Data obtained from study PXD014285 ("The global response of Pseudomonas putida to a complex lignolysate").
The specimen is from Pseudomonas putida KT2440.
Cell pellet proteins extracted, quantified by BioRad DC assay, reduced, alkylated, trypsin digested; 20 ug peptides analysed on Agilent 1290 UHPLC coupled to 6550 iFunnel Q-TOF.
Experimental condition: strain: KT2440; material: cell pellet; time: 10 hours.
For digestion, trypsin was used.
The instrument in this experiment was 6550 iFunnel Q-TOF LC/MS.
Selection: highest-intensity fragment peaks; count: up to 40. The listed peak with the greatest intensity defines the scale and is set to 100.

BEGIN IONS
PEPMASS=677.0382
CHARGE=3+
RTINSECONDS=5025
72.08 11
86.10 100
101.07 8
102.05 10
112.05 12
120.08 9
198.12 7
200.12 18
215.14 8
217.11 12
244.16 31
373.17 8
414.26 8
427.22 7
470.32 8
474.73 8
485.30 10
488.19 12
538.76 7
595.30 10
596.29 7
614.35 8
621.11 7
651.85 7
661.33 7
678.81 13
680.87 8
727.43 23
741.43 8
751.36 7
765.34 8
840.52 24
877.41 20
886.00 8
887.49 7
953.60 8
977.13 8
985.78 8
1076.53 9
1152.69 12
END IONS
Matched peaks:
y2	244.16
y4	414.26
y5	485.30
y6	614.35
y7	727.43
y8	840.52
y9	953.60
y11	1152.69
b5	488.19
b8	877.41
b10	1076.53
internal TL	215.14
internal PSST	373.17
immonium L/I	86.10
immonium Q	101.07
Top candidate: DPSSTLYIAQLLLEAGLPK - secure
Formula: C93H153N21O29
Calculated monoisotopic mass: 2028.1143 Da
Precursor error: -10.6 ppm
Matched intensity: 57%
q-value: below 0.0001
Source protein: methylmalonate-semialdehyde dehydrogenase (CoA acylating) (mmsA-I, Q88Q97)
Protein's organism: Pseudomonas putida
Order not fixed by the main ion series: D1-T5, L6-I8, A9-Q10, G16-L17, P18-K19